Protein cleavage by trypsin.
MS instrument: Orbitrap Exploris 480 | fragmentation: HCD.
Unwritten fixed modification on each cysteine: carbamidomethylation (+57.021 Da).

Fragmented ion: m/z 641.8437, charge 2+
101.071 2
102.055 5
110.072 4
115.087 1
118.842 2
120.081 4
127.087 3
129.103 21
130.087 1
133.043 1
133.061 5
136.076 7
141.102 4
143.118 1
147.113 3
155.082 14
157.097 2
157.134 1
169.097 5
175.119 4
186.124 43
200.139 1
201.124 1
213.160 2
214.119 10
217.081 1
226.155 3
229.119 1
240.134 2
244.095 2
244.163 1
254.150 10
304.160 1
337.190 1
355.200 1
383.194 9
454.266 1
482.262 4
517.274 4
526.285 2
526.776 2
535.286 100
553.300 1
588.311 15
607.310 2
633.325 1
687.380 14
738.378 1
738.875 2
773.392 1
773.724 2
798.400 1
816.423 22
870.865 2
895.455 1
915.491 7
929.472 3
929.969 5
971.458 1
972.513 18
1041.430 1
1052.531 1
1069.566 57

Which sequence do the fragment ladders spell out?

The uncharged mass of the precursor at m/z 641.8437 (2+) is 1281.673 Da.

The y series is read from the C-terminus and starts from water plus a proton (19.018):
y1 175.119: +156.101 = R
y2 304.160: +129.041 = E
y4 517.274: +213.114 = a gap (could be G + R, or N + V, in either order)
y5 588.311: +71.037 = A
y6 687.380: +99.069 = V
y7 816.423: +129.043 = E
y8 915.491: +99.068 = V
y9 972.513: +57.022 = G
y10 1069.566: +97.053 = P
Step from the last y ion to MH+: 213.11 = a gap (could be G + R, or N + V, in either order)

Putting the steps together: <213.11>PGVEVA<213.114>ER. This is not a full sequence.

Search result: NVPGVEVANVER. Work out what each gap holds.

- NV: calculated 213.111, observed 213.11
- NV: calculated 213.111, observed 213.114
Its calculated mass is 1281.668 Da, and the precursor gives 1281.673.

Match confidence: very high
Ion assignments: 175.119 -> y1 +R; 304.160 -> y2 +E; 517.274 -> y4 +NV; 588.311 -> y5 +A; 687.380 -> y6 +V; 816.423 -> y7 +E; 915.491 -> y8 +V; 972.513 -> y9 +G; 1069.566 -> y10 +P; 535.286 -> y10++; 214.119 -> b2 +NV; 1052.531 -> y10-NH3; 526.285 -> y10-H2O++; 526.776 -> y10-NH3++; 186.124 -> a2; 633.325 -> precursor-NH3++; 127.087 -> internal PG-CO; 129.103 -> internal GV-CO; 155.082 -> internal PG; 157.097 -> internal GV; 201.124 -> internal VE-CO; 229.119 -> internal VE; 254.150 -> internal VPG; 383.194 -> internal PGVE; 482.262 -> internal PGVEV; 553.300 -> internal PGVEVA; 102.055 -> imm E